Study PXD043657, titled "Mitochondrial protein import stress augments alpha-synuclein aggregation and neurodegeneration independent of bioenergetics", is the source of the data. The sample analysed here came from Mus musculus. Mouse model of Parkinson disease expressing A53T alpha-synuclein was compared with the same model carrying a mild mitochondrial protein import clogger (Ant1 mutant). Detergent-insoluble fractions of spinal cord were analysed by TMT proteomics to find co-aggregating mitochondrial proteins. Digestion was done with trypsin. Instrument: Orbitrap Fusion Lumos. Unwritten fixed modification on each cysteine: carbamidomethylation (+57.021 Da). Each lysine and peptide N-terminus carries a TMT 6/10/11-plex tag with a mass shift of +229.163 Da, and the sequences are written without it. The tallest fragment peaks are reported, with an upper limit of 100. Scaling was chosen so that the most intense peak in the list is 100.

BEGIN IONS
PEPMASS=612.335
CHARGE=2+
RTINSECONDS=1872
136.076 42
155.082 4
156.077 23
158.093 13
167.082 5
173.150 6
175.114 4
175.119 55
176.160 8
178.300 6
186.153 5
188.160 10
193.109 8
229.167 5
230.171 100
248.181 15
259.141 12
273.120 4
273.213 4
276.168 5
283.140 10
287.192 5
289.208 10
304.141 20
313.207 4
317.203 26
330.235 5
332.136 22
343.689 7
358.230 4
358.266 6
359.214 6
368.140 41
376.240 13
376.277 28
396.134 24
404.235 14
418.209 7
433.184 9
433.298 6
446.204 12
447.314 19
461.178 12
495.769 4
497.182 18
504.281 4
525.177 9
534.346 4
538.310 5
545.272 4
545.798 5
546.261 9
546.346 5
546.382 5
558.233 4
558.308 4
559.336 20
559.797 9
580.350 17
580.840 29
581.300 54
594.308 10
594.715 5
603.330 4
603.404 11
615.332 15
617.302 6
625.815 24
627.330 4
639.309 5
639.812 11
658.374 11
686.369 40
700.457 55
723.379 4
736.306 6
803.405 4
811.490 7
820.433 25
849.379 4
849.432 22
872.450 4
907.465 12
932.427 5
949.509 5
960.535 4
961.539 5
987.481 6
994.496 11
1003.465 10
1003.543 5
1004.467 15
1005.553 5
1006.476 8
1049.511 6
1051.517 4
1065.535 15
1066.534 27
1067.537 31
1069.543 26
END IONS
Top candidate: SSPGGAYVTR
ID confidence: 99%
Formula: C50[13C]4H87N14[15N]O17 | Calculated mass: 1222.6509 Da | Explained intensity: 34% | Neutral mass: 1222.655 Da | Specificity: one end was not made by the enzyme | Order taken from the database: none
Peak identities: 175.12 = y1, 276.17 = y2, 723.38 = y7, 820.43 = y8, 907.47 = y9, 317.20 = b1, 404.24 = b2, 558.31 = b4, 615.33 = b5, 686.37 = b6, 849.43 = b7, 158.09 = y1-NH3, 259.14 = y2-NH3, 803.41 = y8-NH3, 289.21 = a1, 376.24 = a2, 658.37 = a6, 603.33 = parent-H2O²⁺, 283.14 = internal PGGA, 446.20 = internal PGGAY, 545.27 = internal PGGAYV, 136.08 = immonium Y, 230.17 = intact tag